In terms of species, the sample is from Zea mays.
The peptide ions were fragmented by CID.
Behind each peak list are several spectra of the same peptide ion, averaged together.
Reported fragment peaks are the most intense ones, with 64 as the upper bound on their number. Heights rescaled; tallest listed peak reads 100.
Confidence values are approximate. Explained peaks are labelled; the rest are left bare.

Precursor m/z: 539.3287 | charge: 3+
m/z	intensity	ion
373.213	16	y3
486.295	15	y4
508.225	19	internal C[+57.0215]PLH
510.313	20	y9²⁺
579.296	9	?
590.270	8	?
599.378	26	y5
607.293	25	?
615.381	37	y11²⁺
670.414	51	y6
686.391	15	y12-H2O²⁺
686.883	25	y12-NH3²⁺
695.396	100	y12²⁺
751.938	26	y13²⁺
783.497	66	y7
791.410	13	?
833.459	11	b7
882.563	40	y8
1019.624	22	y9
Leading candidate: LLC[+57.0215]PLHVLALLTPR (prob. 0.99)
Modifications: carbamidomethylation on C3
Backbone bonds with an ion: 10 of 13
Residues the ladder does not order: P4-L5, T12-R14